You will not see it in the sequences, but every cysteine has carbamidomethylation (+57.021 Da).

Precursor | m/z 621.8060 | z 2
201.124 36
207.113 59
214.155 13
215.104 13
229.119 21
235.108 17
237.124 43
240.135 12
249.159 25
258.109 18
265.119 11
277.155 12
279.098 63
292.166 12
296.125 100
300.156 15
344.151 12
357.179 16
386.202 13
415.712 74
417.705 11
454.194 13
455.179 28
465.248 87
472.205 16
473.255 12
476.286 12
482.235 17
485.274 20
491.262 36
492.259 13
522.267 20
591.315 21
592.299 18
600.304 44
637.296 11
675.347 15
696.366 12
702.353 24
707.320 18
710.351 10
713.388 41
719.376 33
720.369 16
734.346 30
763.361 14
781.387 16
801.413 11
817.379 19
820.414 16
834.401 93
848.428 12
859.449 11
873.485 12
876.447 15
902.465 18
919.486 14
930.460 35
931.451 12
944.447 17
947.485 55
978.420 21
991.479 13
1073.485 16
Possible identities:
* AYKQEVDLYN	confident, 98%
Molecular formula: C56H83N13O19; Calculated monoisotopic mass: 1241.5928 Da; Precursor error: +3.7 ppm; Intensity explained: 50%; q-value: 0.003; Specificity: one end was not made by the enzyme
Interpreted peaks: 296.125 y2; 834.401 b7; 279.098 y2-NH3; 207.113 a2; 947.485 b8; 201.124 int. EV-CO; 491.262 b4; 930.460 b8-NH3; 719.376 b6; 249.159 int. LY-CO; 702.353 b6-NH3; 229.119 int. EV; 485.274 int. KQEV; 817.379 b7-NH3; 258.109 int. QE; 235.108 b2; 357.179 int. QEV; 472.205 int. QEVD; 919.486 a8; 215.104 int. VD; 386.202 int. KQE; 991.479 y8-NH3; 277.155 int. LY; 292.166 int. YK; 473.255 b4-H2O; 417.705 b7++

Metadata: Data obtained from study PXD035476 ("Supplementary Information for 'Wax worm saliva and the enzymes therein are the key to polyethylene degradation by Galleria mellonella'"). Origin (species): Galleria mellonella. Digestion enzyme: trypsin. Acquired on Q Exactive HF.